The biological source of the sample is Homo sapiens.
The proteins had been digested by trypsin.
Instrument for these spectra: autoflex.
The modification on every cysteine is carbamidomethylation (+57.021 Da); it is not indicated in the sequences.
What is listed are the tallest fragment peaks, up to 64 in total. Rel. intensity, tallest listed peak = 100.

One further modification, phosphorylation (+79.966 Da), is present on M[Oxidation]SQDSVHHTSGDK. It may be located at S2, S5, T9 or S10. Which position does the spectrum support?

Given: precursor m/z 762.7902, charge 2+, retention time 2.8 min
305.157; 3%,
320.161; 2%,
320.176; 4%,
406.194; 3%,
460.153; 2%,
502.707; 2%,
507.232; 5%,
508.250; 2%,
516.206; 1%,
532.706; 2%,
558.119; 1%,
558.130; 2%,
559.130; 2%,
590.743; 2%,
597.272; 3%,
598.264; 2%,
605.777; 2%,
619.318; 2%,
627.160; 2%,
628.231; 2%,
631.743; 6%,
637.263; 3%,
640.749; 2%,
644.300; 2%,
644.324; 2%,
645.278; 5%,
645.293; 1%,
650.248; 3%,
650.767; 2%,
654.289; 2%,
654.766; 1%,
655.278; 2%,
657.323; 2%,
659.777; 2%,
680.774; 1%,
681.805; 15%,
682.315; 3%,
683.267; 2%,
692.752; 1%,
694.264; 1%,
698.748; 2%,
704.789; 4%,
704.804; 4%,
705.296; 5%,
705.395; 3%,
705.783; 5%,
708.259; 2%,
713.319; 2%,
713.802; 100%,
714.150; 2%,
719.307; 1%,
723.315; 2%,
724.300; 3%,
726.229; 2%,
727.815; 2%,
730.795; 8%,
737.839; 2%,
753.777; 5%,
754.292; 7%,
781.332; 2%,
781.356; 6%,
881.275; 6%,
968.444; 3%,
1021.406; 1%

The modification is on S2: M[Oxidation]S[Phospho]QDSVHHTSGDK. The ion evidence from b_4 at 558.130 and y_11++ at 605.777 matches a modified S2 and not a modification on S5. Modification at S2 explains y_5 at 507.232, y_7 at 781.356 and b_7 at 881.275; modification at T9 does not. The ion evidence from y_5 at 507.232, y_7 at 781.356 and b_7 at 881.275 matches a modified S2 and not a modification on S10.

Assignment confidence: 98%
What each peak is: 406.194 (y_4), 507.232 (y_5), 644.300 (y_6), 781.356 (y_7), 605.777 (y_11++), 558.130 (b_4), 881.275 (b_7), 597.272 (y_11-NH3++), 680.774 (y_12-NH3++), 460.153 (b_4-H3PO4), 627.160 (b_5-H2O), 726.229 (b_6-H2O), 1021.406 (b_9-H3PO4), 640.749 (b_12-H3PO4++), 713.802 (prec-H3PO4++), 730.795 (prec-CH4SO++), 753.777 (prec-H2O++), 754.292 (prec-NH3++)